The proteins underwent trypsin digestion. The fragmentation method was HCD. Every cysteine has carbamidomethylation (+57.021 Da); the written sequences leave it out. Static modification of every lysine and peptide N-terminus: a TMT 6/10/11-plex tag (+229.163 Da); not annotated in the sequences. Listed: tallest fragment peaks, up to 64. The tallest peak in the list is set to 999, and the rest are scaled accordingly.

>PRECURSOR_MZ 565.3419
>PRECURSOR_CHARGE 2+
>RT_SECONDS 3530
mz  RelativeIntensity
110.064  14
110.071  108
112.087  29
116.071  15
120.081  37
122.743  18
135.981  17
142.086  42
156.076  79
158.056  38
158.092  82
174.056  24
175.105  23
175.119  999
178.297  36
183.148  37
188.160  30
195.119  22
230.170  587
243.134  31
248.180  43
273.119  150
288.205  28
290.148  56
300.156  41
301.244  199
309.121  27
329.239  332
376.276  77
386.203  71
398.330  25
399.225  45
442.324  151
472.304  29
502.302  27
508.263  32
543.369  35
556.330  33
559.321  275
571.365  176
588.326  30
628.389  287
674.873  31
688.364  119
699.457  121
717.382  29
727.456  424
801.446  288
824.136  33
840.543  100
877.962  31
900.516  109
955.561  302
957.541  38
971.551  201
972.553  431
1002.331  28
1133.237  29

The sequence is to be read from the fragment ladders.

The precursor's neutral mass is 1128.669 Da, given m/z 565.3419 and charge 2+.

y ladder (C-terminus first), start = water + proton (19.018):
y1 175.119: +156.101 = R
y2 290.148: +115.029 = D
y4 502.302: +212.154 = a gap, perhaps L/I + V
y5 559.321: +57.019 = G
y6 688.364: +129.043 = E
y7 801.446: +113.082 = L/I
Delta mass, final y ion to intact peptide (MH+): 328.23 = V with the terminal +229.16

b series | from N-terminus | start H+ (1.007):
b1 329.239: +328.232 = V with the terminal +229.16
b2 442.324: +113.085 = L/I
b3 571.365: +129.041 = E
b4 628.389: +57.024 = G
b5 727.456: +99.067 = V
b6 840.543: +113.087 = L/I
b7 955.561: +115.018 = D
Step from the final b ion to the whole peptide (MH+ - H2O): 156.10 = R

The peptide matched here is VLEGVIDR; its mass is calculated as 1128.671 Da. The masses do not tell L from I, so that choice is not read from the ladders.

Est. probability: 0.99
Labelled peaks: 175.119 = y1 | 230.170 = whole tag | 727.456 = b5 | 329.239 = b1 | 955.561 = b7 | 801.446 = y7 | 628.389 = b4 | 559.321 = y5 | 301.244 = a1 | 571.365 = b3 | 442.324 = b2 | 273.119 = y2-NH3 | 699.457 = a5 | 688.364 = y6 | 840.543 = b6 | 158.092 = y1-NH3 | 386.203 = y3-NH3 | 290.148 = y2 | 399.225 = internal LEGV | 300.156 = internal LEG | 543.369 = a3 | 243.134 = internal LE | 112.087 = imm. R-NH3 | 502.302 = y4